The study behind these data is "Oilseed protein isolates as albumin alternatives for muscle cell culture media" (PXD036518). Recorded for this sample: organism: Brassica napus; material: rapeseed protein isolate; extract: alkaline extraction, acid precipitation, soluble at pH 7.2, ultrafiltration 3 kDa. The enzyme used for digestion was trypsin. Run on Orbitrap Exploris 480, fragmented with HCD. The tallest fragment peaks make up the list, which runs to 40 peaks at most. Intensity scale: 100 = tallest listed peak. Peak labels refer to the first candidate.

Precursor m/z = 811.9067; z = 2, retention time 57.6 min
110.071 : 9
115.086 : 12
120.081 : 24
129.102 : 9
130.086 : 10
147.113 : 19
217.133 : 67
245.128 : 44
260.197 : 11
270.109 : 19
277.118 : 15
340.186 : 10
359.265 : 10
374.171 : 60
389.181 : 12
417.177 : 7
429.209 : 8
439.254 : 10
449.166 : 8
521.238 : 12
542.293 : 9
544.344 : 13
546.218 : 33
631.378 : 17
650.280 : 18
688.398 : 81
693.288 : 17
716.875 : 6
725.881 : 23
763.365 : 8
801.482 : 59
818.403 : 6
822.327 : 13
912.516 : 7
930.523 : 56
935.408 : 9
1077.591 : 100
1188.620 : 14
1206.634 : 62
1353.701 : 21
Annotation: y1 (147.113), y2 (260.197), y3 (359.265), y5 (544.344), y6 (631.378), y7 (688.398), y8 (801.482), y9 (930.523), y10 (1077.591), y11 (1206.634), y12 (1353.701), y13^2+ (725.881), b3 (270.109), b4 (417.177), b5 (546.218), b6 (693.288), b7 (822.327), b8 (935.408), y1-H2O (129.102), y1-NH3 (130.086), y9-H2O (912.516), y11-H2O (1188.620), y13-H2O^2+ (716.875), a4 (389.181), internal PF-CO (217.133), internal PF (245.128), internal FE (277.118), internal PFE (374.171), internal PFEF (521.238), internal PFEFE (650.280), internal PFEFEL (763.365), imm(F) (120.081)
Candidates, best first: {"GDPFEFELGSGQVIK": 0.99}
Mods: none
Chemical formula: C74H111N17O24
Calculated mass: 1621.7988 Da
Precursor error: +0.0 ppm
Intensity explained: 92%
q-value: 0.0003
Measured neutral mass: 1621.799 Da
Residues whose order the peaks leave open: G1-D2, G11-Q12